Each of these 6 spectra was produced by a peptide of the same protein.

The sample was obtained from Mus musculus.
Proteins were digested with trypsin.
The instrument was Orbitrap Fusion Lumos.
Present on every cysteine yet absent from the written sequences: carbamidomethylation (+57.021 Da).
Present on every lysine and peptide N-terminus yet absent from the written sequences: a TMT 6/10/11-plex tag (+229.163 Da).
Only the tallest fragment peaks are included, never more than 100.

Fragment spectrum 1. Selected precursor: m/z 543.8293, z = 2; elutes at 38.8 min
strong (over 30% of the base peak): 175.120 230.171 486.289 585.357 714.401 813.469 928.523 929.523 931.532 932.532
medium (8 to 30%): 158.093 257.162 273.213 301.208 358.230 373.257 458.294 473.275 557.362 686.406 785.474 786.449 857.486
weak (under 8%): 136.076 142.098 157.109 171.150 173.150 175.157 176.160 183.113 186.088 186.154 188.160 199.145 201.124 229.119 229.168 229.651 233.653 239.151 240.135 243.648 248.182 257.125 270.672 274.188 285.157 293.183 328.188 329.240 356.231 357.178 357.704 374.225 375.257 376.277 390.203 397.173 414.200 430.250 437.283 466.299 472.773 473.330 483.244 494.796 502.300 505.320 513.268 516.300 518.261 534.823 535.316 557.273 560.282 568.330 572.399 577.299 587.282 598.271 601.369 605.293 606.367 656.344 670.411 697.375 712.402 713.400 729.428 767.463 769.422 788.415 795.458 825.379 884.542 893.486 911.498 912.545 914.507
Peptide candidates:
* AGQVEVVR (confidence 99%)
Identified fragments:
175.120	y1
274.188	y2
373.257	y3
502.300	y4
601.369	y5
729.428	y6
786.449	y7
301.208	b1
358.230	b2
486.289	b3
585.357	b4
714.401	b5
813.469	b6
912.545	b7
157.109	y1-H2O
158.093	y1-NH3
257.162	y2-NH3
356.231	y3-NH3
712.402	y6-NH3
769.422	y7-NH3
568.330	b4-NH3
697.375	b5-NH3
795.458	b6-H2O
273.213	a1
458.294	a3
557.362	a4
686.406	a5
785.474	a6
884.542	a7
534.823	precursor-H2O^2+
535.316	precursor-NH3^2+
171.150	int VV-CO
186.088	int GQ
199.145	int VV
201.124	int VE-CO
229.119	int VE
285.157	int GQV
328.188	int VEV
357.178	int QVE
414.200	int GQVE
230.171	whole tag

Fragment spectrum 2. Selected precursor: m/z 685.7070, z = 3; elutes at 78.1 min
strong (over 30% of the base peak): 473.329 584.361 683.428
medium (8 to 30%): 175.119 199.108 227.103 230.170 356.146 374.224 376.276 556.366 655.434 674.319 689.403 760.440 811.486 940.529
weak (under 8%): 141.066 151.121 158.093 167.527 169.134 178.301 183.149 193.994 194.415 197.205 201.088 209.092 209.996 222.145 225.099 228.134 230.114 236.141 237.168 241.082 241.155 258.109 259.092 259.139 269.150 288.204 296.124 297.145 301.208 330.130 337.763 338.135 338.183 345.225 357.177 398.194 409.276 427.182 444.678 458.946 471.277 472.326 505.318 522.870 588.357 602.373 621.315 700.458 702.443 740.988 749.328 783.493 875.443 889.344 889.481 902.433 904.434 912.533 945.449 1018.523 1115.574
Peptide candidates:
* GSPIVQEPEEASEPK (confidence 99%)
Identified fragments:
376.276	y1
473.329	y2
237.168	y2^2+
602.373	y3
689.403	y4
760.440	y5
889.481	y6
1018.523	y7
1115.574	y8
374.224	b2
471.277	b3
584.361	b4
683.428	b5
811.486	b6
940.529	b7
556.366	a4
655.434	a5
783.493	a6
912.533	a7
199.108	int EP-CO
201.088	int EA
209.092	int EP-H2O
227.103	int EP
228.134	int VQ
230.114	int QE-CO
241.082	int EE-H2O
258.109	int QE
259.092	int EE
330.130	int EEA
338.135	int EPE-H2O
356.146	int EPE
357.177	int VQE
427.182	int PEEA
230.170	whole tag

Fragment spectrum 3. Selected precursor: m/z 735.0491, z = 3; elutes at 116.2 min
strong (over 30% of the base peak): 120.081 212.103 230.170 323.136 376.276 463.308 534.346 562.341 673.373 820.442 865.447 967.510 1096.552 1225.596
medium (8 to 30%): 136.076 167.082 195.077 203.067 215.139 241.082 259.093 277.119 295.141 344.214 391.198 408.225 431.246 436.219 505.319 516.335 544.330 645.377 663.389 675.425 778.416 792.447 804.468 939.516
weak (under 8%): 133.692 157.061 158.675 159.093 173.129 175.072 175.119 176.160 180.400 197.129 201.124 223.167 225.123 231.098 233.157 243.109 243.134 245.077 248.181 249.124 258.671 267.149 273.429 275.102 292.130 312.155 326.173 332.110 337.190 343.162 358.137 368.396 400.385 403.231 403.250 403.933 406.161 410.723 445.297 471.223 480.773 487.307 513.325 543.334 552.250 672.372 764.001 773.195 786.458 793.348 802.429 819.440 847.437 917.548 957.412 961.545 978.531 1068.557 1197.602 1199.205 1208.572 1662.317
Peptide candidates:
* NSIEFFEEISDEASK (confidence 99%)
Identified fragments:
376.276	y1
463.308	y2
534.346	y3
663.389	y4
778.416	y5
865.447	y6
978.531	y7
344.214	b1
431.246	b2
544.330	b3
673.373	b4
820.442	b5
967.510	b6
1096.552	b7
1225.596	b8
445.297	y2-H2O
258.671	y3-H2O^2+
645.377	y4-H2O
847.437	y6-H2O
802.429	b5-H2O
1208.572	b8-NH3
403.250	a2
516.335	a3
792.447	a5
939.516	a6
1068.557	a7
1197.602	a8
173.129	int SI-CO
175.072	int SD-CO
201.124	int SI
203.067	int SD
215.139	int IE-CO
225.123	int IE-H2O
231.098	int EE-CO
241.082	int EE-H2O
243.134	int IE
245.077	int DE
249.124	int EF-CO
259.093	int EE
277.119	int EF
332.110	int SDE
406.161	int FEE
120.081	immonium F
230.170	whole tag

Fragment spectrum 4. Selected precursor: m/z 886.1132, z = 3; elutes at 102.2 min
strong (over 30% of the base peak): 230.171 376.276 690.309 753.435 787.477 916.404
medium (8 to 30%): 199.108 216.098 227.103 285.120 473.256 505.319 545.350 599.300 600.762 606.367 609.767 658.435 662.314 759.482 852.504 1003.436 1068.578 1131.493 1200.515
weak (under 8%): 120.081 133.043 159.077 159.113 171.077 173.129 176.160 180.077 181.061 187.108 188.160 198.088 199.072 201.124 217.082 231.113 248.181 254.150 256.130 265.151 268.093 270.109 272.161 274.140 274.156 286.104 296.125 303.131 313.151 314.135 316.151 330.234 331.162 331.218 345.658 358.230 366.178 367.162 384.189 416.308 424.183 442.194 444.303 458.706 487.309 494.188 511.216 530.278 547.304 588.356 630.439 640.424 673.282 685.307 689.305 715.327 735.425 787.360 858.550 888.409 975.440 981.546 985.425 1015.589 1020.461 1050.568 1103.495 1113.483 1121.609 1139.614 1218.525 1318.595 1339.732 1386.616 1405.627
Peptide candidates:
* QDGCPESQSVSLASEVFTEK (confidence 99%)
Identified fragments:
376.276	y1
505.319	y2
606.367	y3
753.435	y4
852.504	y5
981.546	y6
1068.578	y7
1139.614	y8
1339.732	y10
358.230	b1
473.256	b2
530.278	b3
690.309	b4
787.360	b5
916.404	b6
1003.436	b7
1131.493	b8
1218.525	b9
487.309	y2-H2O
588.356	y3-H2O
735.425	y4-H2O
1050.568	y7-H2O
1121.609	y8-H2O
673.282	b4-NH3
985.425	b7-H2O
1113.483	b8-H2O
1200.515	b9-H2O
1386.616	b11-H2O
330.234	a1
662.314	a4
888.409	a6
975.440	a7
1103.495	a8
159.077	int AS
159.113	int SV-CO
173.129	int SL-CO
187.108	int SV
198.088	int SQ-H2O
199.072	int ES-H2O
199.108	int PE-CO
201.124	int SL
216.098	int SQ
217.082	int ES
227.103	int PE
254.150	int SLA-H2O
256.130	int SVS-H2O
272.161	int SLA
274.140	int SVS
285.120	int SQS-H2O
296.125	int PES-H2O
303.131	int SQS
314.135	int PES
316.151	int SEV
442.194	int PESQ
120.081	immonium F
133.043	immonium C(cam)
230.171	whole tag

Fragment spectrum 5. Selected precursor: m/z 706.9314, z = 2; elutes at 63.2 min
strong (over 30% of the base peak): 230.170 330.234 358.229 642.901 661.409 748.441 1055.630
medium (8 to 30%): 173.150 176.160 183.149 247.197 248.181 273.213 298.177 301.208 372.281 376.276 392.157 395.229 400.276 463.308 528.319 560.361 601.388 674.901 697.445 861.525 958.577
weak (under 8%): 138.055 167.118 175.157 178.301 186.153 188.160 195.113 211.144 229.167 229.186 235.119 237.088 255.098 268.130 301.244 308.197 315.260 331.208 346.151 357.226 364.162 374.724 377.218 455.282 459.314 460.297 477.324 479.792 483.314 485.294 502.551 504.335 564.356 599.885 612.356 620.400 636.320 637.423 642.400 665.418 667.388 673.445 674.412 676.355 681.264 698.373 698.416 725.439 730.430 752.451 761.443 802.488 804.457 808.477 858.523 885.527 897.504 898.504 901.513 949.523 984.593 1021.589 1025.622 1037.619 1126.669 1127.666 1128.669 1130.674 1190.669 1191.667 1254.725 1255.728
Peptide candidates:
* QPPISPTSK (confidence 99%)
Identified fragments:
376.276	y1
463.308	y2
564.356	y3
661.409	y4
331.208	y4^2+
748.441	y5
374.724	y5^2+
861.525	y6
958.577	y7
479.792	y7^2+
1055.630	y8
528.319	y8^2+
358.229	b1
455.282	b2
665.418	b4
752.451	b5
730.430	y5-H2O
1037.619	y8-H2O
330.234	a1
637.423	a4
698.416	precursor-NH3^2+
167.118	int PP-CO
183.149	int PI-CO
195.113	int PP
211.144	int PI
298.177	int PIS
308.197	int PPI
395.229	int PPIS
230.170	whole tag

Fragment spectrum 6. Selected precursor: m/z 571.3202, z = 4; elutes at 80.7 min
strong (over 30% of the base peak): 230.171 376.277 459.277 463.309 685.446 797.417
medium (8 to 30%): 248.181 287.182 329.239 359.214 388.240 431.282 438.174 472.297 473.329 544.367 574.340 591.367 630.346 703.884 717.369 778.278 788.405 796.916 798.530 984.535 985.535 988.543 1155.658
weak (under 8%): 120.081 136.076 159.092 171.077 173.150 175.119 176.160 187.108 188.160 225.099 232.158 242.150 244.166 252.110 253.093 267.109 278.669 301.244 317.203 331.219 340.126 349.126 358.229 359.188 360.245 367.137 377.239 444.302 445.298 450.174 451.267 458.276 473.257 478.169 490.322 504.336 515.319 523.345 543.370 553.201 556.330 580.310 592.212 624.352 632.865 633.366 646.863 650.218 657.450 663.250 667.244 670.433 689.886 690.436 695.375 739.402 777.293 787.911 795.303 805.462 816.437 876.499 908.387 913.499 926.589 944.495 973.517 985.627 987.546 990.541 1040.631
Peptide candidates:
* SAALLLQNDHNADVQSK (confidence 99%)
Identified fragments:
376.277	y1
463.309	y2
232.158	y2^2+
591.367	y3
690.436	y4
805.462	y5
876.499	y6
990.541	y7
317.203	b1
388.240	b2
459.277	b3
685.446	b5
798.530	b6
926.589	b7
1040.631	b8
1155.658	b9
646.863	b10^2+
703.884	b11^2+
739.402	b12^2+
796.916	b13^2+
445.298	y2-H2O
574.340	y3-NH3
287.182	y3-H2O^2+
973.517	y7-NH3
695.375	b11-NH3^2+
787.911	b13-H2O^2+
788.405	b13-NH3^2+
360.245	a2
431.282	a3
657.450	a5
225.099	int DH-CO
242.150	int LQ
252.110	int HN
253.093	int DH
367.137	int NDH
438.174	int DHNA
230.171	whole tag
797.417	b13^2+ iso1

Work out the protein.
Ankyrin-2 (Ank2, Q8C8R3).